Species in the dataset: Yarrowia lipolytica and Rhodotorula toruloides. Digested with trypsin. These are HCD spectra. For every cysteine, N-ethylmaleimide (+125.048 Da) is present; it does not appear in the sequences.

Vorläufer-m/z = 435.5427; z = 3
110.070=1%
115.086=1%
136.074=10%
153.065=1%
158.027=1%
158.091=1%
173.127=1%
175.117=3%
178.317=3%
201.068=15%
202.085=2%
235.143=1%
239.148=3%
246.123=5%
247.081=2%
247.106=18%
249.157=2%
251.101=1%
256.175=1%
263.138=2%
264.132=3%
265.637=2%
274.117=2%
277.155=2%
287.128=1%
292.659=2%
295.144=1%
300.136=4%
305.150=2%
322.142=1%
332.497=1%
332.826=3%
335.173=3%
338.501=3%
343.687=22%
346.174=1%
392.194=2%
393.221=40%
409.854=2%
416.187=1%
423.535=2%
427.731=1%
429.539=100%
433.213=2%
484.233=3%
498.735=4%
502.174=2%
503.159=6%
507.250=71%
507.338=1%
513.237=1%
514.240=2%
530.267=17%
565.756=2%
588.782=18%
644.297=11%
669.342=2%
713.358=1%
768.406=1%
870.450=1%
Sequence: QYCVRPNSGR 0.99
Formula: C54H85N19O17S | Theoretical neutral mass: 1303.6092 Da | Share of listed intensity explained: 76% | Bonds covered: 7 of 9 | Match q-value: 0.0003 | Order not fixed by the main ion series: N7-G9
Ions assigned: imm(Y) = 136.074 | y1-NH3 = 158.091 | y1 = 175.117 | VR internal = 256.175 | a2 = 264.132 | y5^2 = 265.637 | b2-H2O = 274.117 | y6-NH3^2 = 335.173 | y8^3 = 338.501 | y6^2 = 343.687 | y7^2 = 393.221 | y4-NH3 = 416.187 | prec-H2O^3 = 429.539 | y4 = 433.213 | CVR internal = 484.233 | y8-NH3^2 = 498.735 | b3-H2O = 502.174 | b3-NH3 = 503.159 | y8^2 = 507.250 | y5-NH3 = 513.237 | y5 = 530.267 | b9^2 = 565.756 | y9^2 = 588.782 | y6-NH3 = 669.342 | y7-NH3 = 768.406